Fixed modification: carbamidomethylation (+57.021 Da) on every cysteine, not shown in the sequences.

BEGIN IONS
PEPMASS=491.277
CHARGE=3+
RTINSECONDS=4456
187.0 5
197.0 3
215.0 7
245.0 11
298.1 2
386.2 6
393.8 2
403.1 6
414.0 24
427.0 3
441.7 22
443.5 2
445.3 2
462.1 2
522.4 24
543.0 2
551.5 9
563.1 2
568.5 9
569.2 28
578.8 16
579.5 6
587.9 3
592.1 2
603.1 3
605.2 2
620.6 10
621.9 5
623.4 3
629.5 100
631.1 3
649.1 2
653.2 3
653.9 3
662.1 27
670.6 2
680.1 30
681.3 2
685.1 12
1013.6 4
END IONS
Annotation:
245.0	y2
623.4	y5
393.8	y6^2+
522.4	y9^2+
578.8	y10^2+
629.5	y11^2+
680.1	y12^2+
215.0	b2
620.6	y11-H2O^2+
414.0	y11-H2O^3+
197.0	b2-H2O
298.1	b3-H2O
653.9	b12-H2O^2+
187.0	a2
Candidate peptides:
1. ITTLASVYHKLPE | 0.99
PTMs: none | Monoisotopic mass: 1470.8082 Da | Explained intensity: 59% | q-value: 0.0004 | Observed mass: 1470.809 Da

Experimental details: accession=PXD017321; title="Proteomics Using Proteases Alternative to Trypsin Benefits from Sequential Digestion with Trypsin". The sample was sourced from Schizosaccharomyces pombe OY26. The sample: strain: oy26; material: whole cell lysate; extract: in-gel digest with GluC. Digestion enzyme: Glu-C. Measured on LTQ Orbitrap Elite (CID). Fragment tolerance: 0.5 m/z.